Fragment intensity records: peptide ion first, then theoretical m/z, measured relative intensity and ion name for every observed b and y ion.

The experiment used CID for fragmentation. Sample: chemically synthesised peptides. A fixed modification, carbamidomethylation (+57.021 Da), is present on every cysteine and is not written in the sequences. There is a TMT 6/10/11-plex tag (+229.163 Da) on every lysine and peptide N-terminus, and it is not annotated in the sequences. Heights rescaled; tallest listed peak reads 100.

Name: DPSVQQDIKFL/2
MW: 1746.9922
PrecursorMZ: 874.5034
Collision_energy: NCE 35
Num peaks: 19
345.1971 51 b(1)
529.2819 8 b(3)
610.3660 2 y(8)++
628.3503 13 b(4)
636.4282 27 y(3)
702.4084 9 y(10)++
735.4219 79 b(9)++
749.5123 80 y(4)
756.4089 12 b(5)
808.9561 46 b(10)++
864.5392 8 y(5)
884.4675 4 b(6)
992.5978 17 y(6)
999.4944 78 b(7)
1112.5785 15 b(8)
1120.6564 25 y(7)
1219.7247 7 y(8)
1306.7568 3 y(9)
1403.8096 100 y(10)

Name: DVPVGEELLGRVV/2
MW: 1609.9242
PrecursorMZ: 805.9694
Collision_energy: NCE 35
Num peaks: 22
345.1971 59 b(1)
430.2773 5 y(4)
444.2656 35 b(2)
541.3184 5 b(3)
543.3613 4 y(5)
584.3402 1 y(11)++
633.8745 1 y(12)++
640.3867 14 b(4)
656.4454 17 y(6)
697.4082 47 b(5)
747.4299 15 b(12)++
785.4880 20 y(7)
826.4508 15 b(6)
914.5306 3 y(8)
955.4934 23 b(7)
971.5520 16 y(9)
1068.5775 17 b(8)
1070.6205 5 y(10)
1167.6732 100 y(11)
1181.6615 9 b(9)
1238.6830 3 b(10)
1266.7416 33 y(12)

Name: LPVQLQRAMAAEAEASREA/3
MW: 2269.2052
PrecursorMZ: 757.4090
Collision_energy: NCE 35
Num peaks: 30
343.2543 14 b(1)
462.2307 2 y(4)
532.8425 3 b(7)++
533.2678 15 y(5)
539.3754 4 b(3)
568.2560 3 y(11)++
633.8813 5 b(9)++
662.3104 4 y(6)
667.4340 8 b(4)
669.3999 4 b(10)++
681.8251 2 y(13)++
704.9185 4 b(11)++
733.3475 19 y(7)
745.8544 2 y(14)++
769.4398 19 b(12)++
780.5181 4 b(5)
802.3965 2 y(15)++
804.9583 9 b(13)++
862.3901 4 y(8)
866.4258 3 y(16)++
869.4796 15 b(14)++
904.9982 4 b(15)++
908.5767 3 b(6)
915.9600 2 y(17)++
933.4272 5 y(9)
948.5142 5 b(16)++
964.4863 100 y(18)++
1004.4644 6 y(10)
1135.7148 3 b(8)
1206.5419 5 y(12)

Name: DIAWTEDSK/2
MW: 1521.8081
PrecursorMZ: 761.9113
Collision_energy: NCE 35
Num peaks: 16
345.1971 39 b(1)
376.2757 6 y(1)
458.2812 26 b(2)
463.3078 100 y(2)
529.3184 42 b(3)
578.3347 18 y(3)
707.3773 16 y(4)
715.3976 27 b(4)
808.4250 43 y(5)
816.4453 11 b(5)
945.4879 13 b(6)
994.5043 40 y(6)
1060.5149 90 b(7)
1065.5414 37 y(7)
1147.5469 4 b(8)
1178.6255 19 y(8)

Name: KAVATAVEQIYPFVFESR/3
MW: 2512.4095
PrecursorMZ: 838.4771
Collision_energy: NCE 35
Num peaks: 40
262.1510 2 y(2)
329.7362 3 b(2)++
379.2704 4 b(3)++
391.1936 1 y(3)
414.7890 7 b(4)++
441.2294 3 y(7)++
465.3128 12 b(5)++
500.8314 23 b(6)++
522.7611 3 y(8)++
538.2620 7 y(4)
550.3656 23 b(7)++
587.4281 2 b(1)
614.8869 30 b(8)++
637.3304 4 y(5)
658.4652 1 b(2)
678.9162 82 b(9)++
735.4583 100 b(10)++
757.5336 4 b(3)
784.3988 6 y(6)
792.9065 1 y(13)++
816.9899 25 b(11)++
828.5707 2 b(4)
881.4516 64 y(7)
929.6184 3 b(5)
939.0505 3 b(13)++
988.5847 5 b(14)++
1000.6555 6 b(6)
1044.5149 66 y(8)
1062.1189 2 b(15)++
1099.7240 8 b(7)
1126.6401 4 b(16)++
1157.5990 18 y(9)
1170.1562 2 b(17)++
1228.7666 6 b(8)
1285.6576 10 y(10)
1356.8251 2 b(9)
1414.7002 8 y(11)
1469.9092 3 b(10)
1513.7686 2 y(12)
1632.9725 1 b(11)

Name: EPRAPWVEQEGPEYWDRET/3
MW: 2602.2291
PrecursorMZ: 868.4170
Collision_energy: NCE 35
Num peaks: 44
306.6870 4 b(3)++
342.2055 1 b(4)++
359.2128 22 b(1)
390.7319 2 b(5)++
405.2092 23 y(3)
483.7716 4 b(6)++
520.2361 7 y(4)
533.3058 11 b(7)++
548.2407 2 y(8)++
576.7515 1 y(9)++
597.8271 29 b(8)++
612.3667 3 b(3)
661.8564 19 b(9)++
683.4038 3 b(4)
705.3021 1 y(11)++
706.3155 11 y(5)
726.3777 43 b(10)++
754.8884 18 b(11)++
769.8234 2 y(12)++
780.4565 3 b(5)
803.4148 4 b(12)++
819.3575 11 y(13)++
867.9361 8 b(13)++
869.3788 9 y(6)
949.4677 32 b(14)++
960.9236 1 y(15)++
966.5359 5 b(6)
998.4214 4 y(7)
1042.5074 5 b(15)++
1065.6042 9 b(7)
1095.4741 16 y(8)
1100.0209 92 b(16)++
1123.0190 100 y(18)++
1152.4956 47 y(9)
1178.0714 4 b(17)++
1194.6469 10 b(8)
1281.5382 9 y(10)
1322.7054 3 b(9)
1409.5968 7 y(11)
1451.7480 5 b(10)
1508.7695 3 b(11)
1538.6394 4 y(12)
1637.7078 2 y(13)
1920.8398 2 y(15)